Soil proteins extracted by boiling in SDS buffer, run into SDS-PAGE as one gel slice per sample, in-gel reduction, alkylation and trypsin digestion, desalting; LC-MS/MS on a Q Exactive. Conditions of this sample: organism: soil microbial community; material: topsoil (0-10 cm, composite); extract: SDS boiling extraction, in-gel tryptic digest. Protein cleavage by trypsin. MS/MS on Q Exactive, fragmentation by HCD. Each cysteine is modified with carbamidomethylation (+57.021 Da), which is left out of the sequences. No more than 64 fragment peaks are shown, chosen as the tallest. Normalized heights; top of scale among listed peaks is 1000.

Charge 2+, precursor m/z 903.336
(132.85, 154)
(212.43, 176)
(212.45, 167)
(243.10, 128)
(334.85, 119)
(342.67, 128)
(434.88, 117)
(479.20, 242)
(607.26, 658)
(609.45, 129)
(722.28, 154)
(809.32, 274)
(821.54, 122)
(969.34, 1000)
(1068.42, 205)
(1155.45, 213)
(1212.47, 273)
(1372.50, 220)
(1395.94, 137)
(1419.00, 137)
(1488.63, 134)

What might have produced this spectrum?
{"VSSCCGSVCSDQSCGR": "confident, 99%"}

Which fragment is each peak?
479.20 (y4), 607.26 (y5), 722.28 (y6), 809.32 (y7), 969.34 (y8), 1068.42 (y9), 1155.45 (y10), 1212.47 (y11), 1372.50 (y12)

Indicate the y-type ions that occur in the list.
y4, y5, y6, y7, y8, y9, y10, y11 and y12.

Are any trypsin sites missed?
No, none.

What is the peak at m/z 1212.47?
The peak at m/z 1212.47 is the ion y11, which here means the last 11 residues (GSVCSDQSCGR), charge 1+.